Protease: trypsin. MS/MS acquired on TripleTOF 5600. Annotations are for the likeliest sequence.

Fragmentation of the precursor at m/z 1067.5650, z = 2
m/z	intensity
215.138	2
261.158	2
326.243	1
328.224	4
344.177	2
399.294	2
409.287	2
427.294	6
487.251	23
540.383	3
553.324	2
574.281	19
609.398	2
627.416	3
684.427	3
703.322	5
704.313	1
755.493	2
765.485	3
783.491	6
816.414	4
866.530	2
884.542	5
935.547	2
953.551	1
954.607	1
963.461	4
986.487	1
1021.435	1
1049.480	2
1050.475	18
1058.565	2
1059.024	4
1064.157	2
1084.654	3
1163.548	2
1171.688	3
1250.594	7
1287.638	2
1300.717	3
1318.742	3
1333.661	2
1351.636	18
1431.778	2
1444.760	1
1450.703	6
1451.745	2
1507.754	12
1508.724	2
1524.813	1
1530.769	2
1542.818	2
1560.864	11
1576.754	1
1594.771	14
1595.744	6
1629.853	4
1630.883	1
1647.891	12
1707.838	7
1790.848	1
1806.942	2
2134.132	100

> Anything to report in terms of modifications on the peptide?
Yes, this peptide carries oxidation on M13.

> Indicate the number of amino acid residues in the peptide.
Its length is 20 residues.

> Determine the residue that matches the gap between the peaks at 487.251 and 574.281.
The spacing of 87.030 matches serine (S), whose residue mass is 87.032.

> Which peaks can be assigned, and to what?
215.138 is b2 | 261.158 is y2 | 326.243 is int. LLV | 328.224 is b3 | 399.294 is a4 | 409.287 is b4-18 | 427.294 is b4 | 487.251 is y4 | 540.383 is b5 | 574.281 is y5 | 609.398 is b6-18 | 627.416 is b6 | 684.427 is b7 | 703.322 is y6 | 765.485 is b8-18 | 783.491 is b8 | 816.414 is y7 | 866.530 is b9-18 | 884.542 is b9 | 953.551 is b10-18 | 963.461 is y8 | 1050.475 is y9 | 1058.565 is precursor-18^2 | 1084.654 is b11 | 1163.548 is y10 | 1171.688 is b12 | 1250.594 is y11 | 1287.638 is y12-64 | 1300.717 is b13-18 | 1318.742 is b13 | 1351.636 is y12 | 1450.703 is y13 | 1507.754 is y14 | 1530.769 is y15-64 | 1542.818 is b15-18 | 1560.864 is b15 | 1576.754 is y15-18 | 1594.771 is y15 | 1629.853 is b16-18 | 1647.891 is b16 | 1707.838 is y16 | 1806.942 is y17 | 2134.132 is precursor

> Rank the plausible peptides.
TLLVLSGVTSISM[Oxidation]LESPENK, 0.99

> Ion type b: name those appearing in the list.
b2, b3, b4, b5, b6, b7, b8, b9, b11, b12, b13, b15 and b16.

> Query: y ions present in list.
y2, y4, y5, y6, y7, y8, y9, y10, y11, y12, y13, y14, y15, y16 and y17.

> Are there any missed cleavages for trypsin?
No site was missed.